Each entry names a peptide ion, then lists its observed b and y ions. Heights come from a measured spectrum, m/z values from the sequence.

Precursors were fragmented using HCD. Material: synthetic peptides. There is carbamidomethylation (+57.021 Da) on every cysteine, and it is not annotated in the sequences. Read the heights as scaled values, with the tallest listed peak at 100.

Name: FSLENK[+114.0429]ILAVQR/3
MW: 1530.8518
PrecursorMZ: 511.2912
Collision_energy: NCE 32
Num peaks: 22
175.119 8 y1
235.108 12 b2
293.687 2 y5^2
303.178 11 y2
348.192 1 b3
402.246 25 y3
417.211 3 b6^2
471.298 3 y7^2
473.283 80 y4
477.234 4 b4
528.320 4 y8^2
586.367 100 y5
591.277 4 b5
592.841 2 y9^2
649.383 3 y10^2
692.899 1 y11^2
699.451 20 y6
833.415 10 b6
941.589 2 y7
946.499 4 b7
1055.632 2 y8
1184.675 1 y9

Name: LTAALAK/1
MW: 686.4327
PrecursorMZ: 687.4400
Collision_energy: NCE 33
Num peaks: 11
147.113 16 y1
215.139 11 b2
218.150 34 y2
286.176 22 b3
331.234 36 y3
357.213 100 b4
402.271 23 y4
470.297 21 b5
473.308 23 y5
541.334 7 b6
574.356 9 y6

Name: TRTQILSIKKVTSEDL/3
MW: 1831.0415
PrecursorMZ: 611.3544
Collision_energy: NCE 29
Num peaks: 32
132.102 56 y1
244.135 12 b4^2
247.129 79 y2
258.156 2 b2
300.677 19 b5^2
357.219 14 b6^2
376.171 5 y3
400.735 14 b7^2
460.258 5 y8^2
463.203 5 y4
487.262 65 b4
516.800 5 y9^2
560.316 12 y10^2
564.251 5 y5
585.372 19 b10^2
600.346 100 b5
616.858 5 y11^2
634.906 33 b11^2
685.430 35 b12^2
713.430 37 b6
728.946 23 b13^2
787.954 5 y14^2
791.415 12 y7
793.467 65 b14^2
800.462 28 b7
850.981 70 b15^2
913.547 26 b8
919.509 19 y8
1032.594 7 y9
1041.641 9 b9
1119.626 16 y10
1232.710 5 y11

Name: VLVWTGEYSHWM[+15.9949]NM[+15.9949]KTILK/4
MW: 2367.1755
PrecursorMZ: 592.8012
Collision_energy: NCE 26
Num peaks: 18
147.113 5 y1
213.160 68 b2
260.197 2 y2
312.228 10 b3
498.307 2 b4
590.617 14 y14^3
598.812 3 y9^2
624.299 44 y15^3
667.341 3 y10^2
686.326 71 y16^3
710.857 6 y11^2
719.348 53 y17^3
757.043 8 y18^3
792.389 11 y12^2
856.910 5 y13^2
885.421 47 y14^2
935.945 100 y15^2
1028.985 19 y16^2

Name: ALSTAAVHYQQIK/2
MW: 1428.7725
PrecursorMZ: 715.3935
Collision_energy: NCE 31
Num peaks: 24
147.113 36 y1
185.128 70 b2
260.197 20 y2
272.160 14 b3
373.208 10 b4
388.255 10 y3
408.722 28 y6^2
444.245 12 b5
493.775 16 y8^2
515.282 12 b6
529.293 18 y9^2
579.817 22 y10^2
623.333 52 y11^2
679.377 44 y5
679.875 10 y12^2
816.436 100 y6
914.473 16 b9
915.505 38 y7
986.542 62 y8
1042.532 68 b10
1057.579 44 y9
1158.627 28 y10
1170.590 12 b11
1245.659 48 y11

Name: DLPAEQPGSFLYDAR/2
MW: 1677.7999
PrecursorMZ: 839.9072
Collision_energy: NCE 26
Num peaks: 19
229.118 3 b2
246.156 11 y2
326.171 4 b3
361.183 3 y3
397.208 4 b4
513.256 3 y9^2
524.246 3 y4
526.251 7 b5
637.330 3 y5
654.309 6 b6
725.852 100 y13^2
784.399 3 y6
871.431 2 y7
928.452 4 y8
1025.505 76 y9
1153.564 13 y10
1282.606 7 y11
1353.643 3 y12
1450.696 3 y13

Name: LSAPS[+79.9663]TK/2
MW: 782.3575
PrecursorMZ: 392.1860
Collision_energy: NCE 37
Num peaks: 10
147.113 83 y1
201.123 50 b2
248.160 100 y2
256.609 15 y4^2
272.160 8 b3
369.213 5 b4
415.159 9 y3
512.212 13 y4
583.249 6 y5
670.281 11 y6

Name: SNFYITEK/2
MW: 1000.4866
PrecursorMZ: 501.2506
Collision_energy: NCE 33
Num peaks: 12
147.113 36 y1
202.082 84 b2
276.155 28 y2
327.179 1 y5^2
349.151 13 b3
377.203 100 y3
400.713 2 y6^2
490.287 82 y4
512.214 1 b4
653.350 55 y5
800.419 45 y6
914.462 3 y7

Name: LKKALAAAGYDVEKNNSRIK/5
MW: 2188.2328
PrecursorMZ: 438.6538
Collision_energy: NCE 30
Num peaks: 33
147.113 17 y1
242.186 8 b2
260.197 10 y2
313.223 8 b6^2
348.742 4 b7^2
363.212 10 y9^3
366.212 4 y6^2
384.261 8 b8^2
401.554 8 y10^3
412.771 7 b9^2
430.259 34 y7^2
441.318 16 b4
455.909 10 y11^3
474.916 11 y12^3
494.780 44 y8^2
498.595 22 y13^3
503.330 6 y4
544.315 50 y9^2
551.816 15 b11^2
554.402 5 b5
601.351 29 b12^2
601.828 100 y10^2
617.373 10 y5
625.440 9 b6
683.360 23 y11^2
696.477 6 b7
711.870 84 y12^2
731.416 26 y6
747.389 34 y13^2
782.908 9 y14^2
824.535 7 b9
859.511 11 y7
988.553 7 y8

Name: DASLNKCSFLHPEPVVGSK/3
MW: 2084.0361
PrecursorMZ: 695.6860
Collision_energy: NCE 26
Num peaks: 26
147.113 7 y1
187.071 22 b2
274.103 23 b3
291.166 4 y3
387.187 5 b4
390.235 5 y4
406.729 10 y8^2
475.259 13 y9^2
531.801 3 y10^2
586.356 6 y6
605.335 7 y11^2
629.325 14 b6
637.303 14 b11^2
648.851 17 y12^2
728.866 88 y13^2
750.351 7 b13^2
789.356 3 b7
812.451 47 y8
848.412 4 b15^2
849.935 100 y15^2
897.946 3 b16^2
906.477 29 y16^2
926.457 3 b17^2
949.510 7 y9
949.993 33 y17^2
1136.541 4 b10

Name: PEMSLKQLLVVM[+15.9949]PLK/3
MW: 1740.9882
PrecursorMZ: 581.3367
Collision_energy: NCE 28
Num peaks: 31
147.113 14 y1
227.103 69 b2
302.180 2 y5^2
351.715 5 y6^2
357.250 43 y3
358.143 19 b3
407.710 24 b7^2
408.257 2 y7^2
445.175 14 b4
464.252 50 b8^2
504.285 19 y4
520.794 24 b9^2
528.828 5 y9^2
558.259 29 b5
570.328 19 b10^2
592.875 10 y10^2
603.353 69 y5
619.862 7 b11^2
649.417 2 y11^2
686.354 29 b6
692.933 17 y12^2
702.422 100 y6
758.454 62 y13^2
814.413 14 b7
815.506 64 y7
822.975 31 y14^2
927.497 17 b8
928.590 31 y8
1040.581 10 b9
1056.649 10 y9
1139.649 2 b10

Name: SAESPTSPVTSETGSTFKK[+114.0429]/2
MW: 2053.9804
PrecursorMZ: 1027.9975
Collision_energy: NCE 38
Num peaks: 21
159.076 67 b2
261.156 53 y1
288.119 48 b3
375.151 29 b4
389.251 100 y2
536.319 37 y3
573.251 10 b6
637.367 34 y4
698.359 6 y12^2
724.399 17 y5
781.420 43 y6
882.468 46 y7
957.452 7 b10
1011.511 23 y8
1098.543 39 y9
1199.590 63 y10
1298.659 12 y11
1395.711 77 y12
1482.743 21 y13
1583.791 10 y14
1680.844 12 y15

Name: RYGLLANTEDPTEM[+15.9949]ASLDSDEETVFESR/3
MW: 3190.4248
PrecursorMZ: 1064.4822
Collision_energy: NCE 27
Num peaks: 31
175.119 6 y1
262.151 25 y2
320.172 7 b2
391.194 29 y3
490.277 8 b4
538.262 73 y4
603.361 24 b5
637.330 18 y5
674.398 26 b6
730.854 19 b13^2
738.378 25 y6
788.441 20 b7
804.372 31 b14^2
839.891 27 b15^2
867.421 23 y7
883.407 16 b16^2
889.489 9 b8
996.463 26 y8
997.462 17 b18^2
1018.532 40 b9
1029.944 32 y18^2
1111.490 29 y9
1133.559 100 b10
1198.522 46 y10
1313.549 89 y11
1331.659 19 b12
1426.633 34 y12
1460.702 25 b13
1513.665 49 y13
1584.702 22 y14
1678.774 12 b15

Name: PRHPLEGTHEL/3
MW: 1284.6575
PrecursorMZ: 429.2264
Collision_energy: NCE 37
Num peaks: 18
132.102 15 y1
196.114 7 b3^2
244.640 9 b4^2
254.161 90 b2
301.182 7 b5^2
365.703 11 b6^2
391.220 100 b3
394.214 13 b7^2
398.203 17 y3
444.738 4 b8^2
488.273 3 b4
556.273 5 y5
601.357 10 b5
685.315 9 y6
730.399 7 b6
787.421 10 b7
798.399 8 y7
888.469 9 b8